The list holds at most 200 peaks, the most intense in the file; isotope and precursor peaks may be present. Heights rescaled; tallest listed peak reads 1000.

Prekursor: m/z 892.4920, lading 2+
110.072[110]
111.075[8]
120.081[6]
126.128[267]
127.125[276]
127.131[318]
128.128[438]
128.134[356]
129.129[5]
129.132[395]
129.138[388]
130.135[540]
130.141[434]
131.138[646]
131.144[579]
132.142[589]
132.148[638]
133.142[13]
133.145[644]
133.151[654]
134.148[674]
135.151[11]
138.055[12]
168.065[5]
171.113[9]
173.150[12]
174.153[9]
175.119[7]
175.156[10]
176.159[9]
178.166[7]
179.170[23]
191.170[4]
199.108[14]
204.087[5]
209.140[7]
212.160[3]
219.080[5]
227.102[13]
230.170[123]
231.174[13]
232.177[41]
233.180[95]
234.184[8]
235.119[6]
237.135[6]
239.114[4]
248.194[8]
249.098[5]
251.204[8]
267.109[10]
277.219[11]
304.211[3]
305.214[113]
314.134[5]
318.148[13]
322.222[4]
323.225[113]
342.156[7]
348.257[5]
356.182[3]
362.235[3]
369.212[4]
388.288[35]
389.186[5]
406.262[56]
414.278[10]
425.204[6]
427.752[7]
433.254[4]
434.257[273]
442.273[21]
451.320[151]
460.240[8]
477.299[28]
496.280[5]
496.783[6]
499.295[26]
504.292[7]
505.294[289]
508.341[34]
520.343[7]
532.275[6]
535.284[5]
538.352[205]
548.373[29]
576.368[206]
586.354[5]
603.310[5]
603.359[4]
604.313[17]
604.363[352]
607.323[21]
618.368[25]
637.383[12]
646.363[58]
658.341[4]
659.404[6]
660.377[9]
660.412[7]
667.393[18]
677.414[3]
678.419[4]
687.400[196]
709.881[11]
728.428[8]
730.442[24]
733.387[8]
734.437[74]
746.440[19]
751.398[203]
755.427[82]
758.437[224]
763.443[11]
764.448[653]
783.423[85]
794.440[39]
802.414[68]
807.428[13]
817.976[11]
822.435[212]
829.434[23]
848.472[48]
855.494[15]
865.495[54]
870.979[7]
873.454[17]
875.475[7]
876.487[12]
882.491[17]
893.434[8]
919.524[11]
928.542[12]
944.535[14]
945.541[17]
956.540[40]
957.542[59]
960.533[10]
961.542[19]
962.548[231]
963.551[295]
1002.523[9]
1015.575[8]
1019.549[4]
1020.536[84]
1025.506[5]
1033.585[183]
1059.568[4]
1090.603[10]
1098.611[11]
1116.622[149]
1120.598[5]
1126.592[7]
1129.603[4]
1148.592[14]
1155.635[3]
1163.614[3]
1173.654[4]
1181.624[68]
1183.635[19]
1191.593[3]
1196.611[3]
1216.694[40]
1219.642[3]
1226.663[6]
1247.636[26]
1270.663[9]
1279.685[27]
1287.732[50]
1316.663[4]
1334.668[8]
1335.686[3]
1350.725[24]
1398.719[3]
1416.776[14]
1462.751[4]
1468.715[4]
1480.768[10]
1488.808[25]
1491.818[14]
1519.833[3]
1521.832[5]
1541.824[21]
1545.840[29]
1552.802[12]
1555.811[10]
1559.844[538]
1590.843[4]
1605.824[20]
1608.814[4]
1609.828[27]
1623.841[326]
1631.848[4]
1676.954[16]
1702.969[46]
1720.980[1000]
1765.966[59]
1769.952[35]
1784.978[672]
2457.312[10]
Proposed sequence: (+304.21)-EAVM(+15.99)APTPESK(+304.21), near certain
Molecular formula: C65[13C]14H132N14[15N]4O25S
Calculated mass: 1782.9683 Da
Cleavages seen: 10 of 10
Precursor neutral mass: 1782.969 Da
Interpreted peaks: 134.148 = tag reporter | 133.151 = tag reporter | 764.448 = y4 | 131.138 = tag reporter | 133.145 = tag reporter | 132.148 = tag reporter | 132.142 = tag reporter | 131.144 = tag reporter | 130.135 = tag reporter | 128.128 = tag reporter | 130.141 = tag reporter | 129.132 = tag reporter | 129.138 = tag reporter | 128.134 = tag reporter | 604.363 = b3 | 127.131 = tag reporter | 505.294 = b2 | 127.125 = tag reporter | 434.257 = b1 | 126.128 = tag reporter | 962.548 = y6 | 758.437 = b5-CH4SO | 822.435 = b5 | 576.368 = a3 | 538.352 = y2 | 751.398 = b4 | 687.400 = b4-CH4SO | 1033.585 = y7 | 451.320 = y1 | 1116.622 = y8-CH4SO | 305.214 = tag ion | 1020.536 = b7 | 406.262 = a1 | 865.495 = y5 | 848.472 = y5-NH3 | 956.540 = b7-CH4SO | 794.440 = a5 | 477.299 = a2 | 1279.685 = y9 | 1350.725 = y10 | 746.440 = y4-H2O | 667.393 = y3 | 945.541 = y6-H2O isotope | 855.494 = b6-CH4SO | 944.535 = y6-H2O | 318.148 = internal AVM(+15.99) | 133.142 = tag reporter | 135.151 = tag reporter | 1002.523 = b7-H2O | 1015.575 = y7-H2O | 733.387 = b4-H2O | 520.343 = y2-H2O | 425.204 = internal PTPE | 586.354 = b3-H2O | 129.129 = tag reporter | 389.186 = internal AVM(+15.99)A | 314.134 = internal PES | 433.254 = y5 2+

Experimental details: The analysed material came from Python bivittatus. The sample: material: heart ventricle tissue; mixed: pooled feeding timepoints (TMT multiplex). The digesting enzyme was trypsin. Source instrument: Q Exactive HF-X. The peak lists were processed by MaxQuant, which moves fragments of known charge to their 1+ m/z.